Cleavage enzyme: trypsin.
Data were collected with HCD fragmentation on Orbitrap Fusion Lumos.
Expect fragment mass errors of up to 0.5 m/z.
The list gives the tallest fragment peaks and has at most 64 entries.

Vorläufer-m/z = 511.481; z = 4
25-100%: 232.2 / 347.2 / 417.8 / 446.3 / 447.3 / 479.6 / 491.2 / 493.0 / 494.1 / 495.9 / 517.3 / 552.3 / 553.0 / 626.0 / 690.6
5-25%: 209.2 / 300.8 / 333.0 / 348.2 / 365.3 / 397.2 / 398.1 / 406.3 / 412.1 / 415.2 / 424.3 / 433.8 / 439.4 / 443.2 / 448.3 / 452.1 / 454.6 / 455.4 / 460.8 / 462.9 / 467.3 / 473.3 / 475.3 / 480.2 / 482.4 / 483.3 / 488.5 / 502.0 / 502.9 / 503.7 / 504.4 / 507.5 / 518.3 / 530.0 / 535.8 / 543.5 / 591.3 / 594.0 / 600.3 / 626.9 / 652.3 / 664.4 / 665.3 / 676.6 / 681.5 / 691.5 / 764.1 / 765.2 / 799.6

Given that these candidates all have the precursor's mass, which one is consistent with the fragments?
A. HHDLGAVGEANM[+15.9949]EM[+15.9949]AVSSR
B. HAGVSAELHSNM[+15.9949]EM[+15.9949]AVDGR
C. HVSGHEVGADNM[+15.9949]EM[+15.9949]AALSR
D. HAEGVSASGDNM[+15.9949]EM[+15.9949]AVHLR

The peptide is HAGVSAELHSNM[+15.9949]EM[+15.9949]AVDGR (B). Matched b and y ions: 5 for A, 20 for B, 13 for C and 5 for D.

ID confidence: secure, 99%
Matched peaks:
y5+	517.3
b12++	626.0
y3+	347.2
b13++	690.6
y4+	446.3
y2+	232.2
b11++	552.3
y5+ 13C	518.3
y6+	664.4
b2+	209.2
b14++	764.1
b9++	452.1
b15++	799.6
b11-H2O++	543.5
b7+	652.3
b4+	365.3
b13-H2O++	681.5
a5+	424.3
y6+ 13C	665.3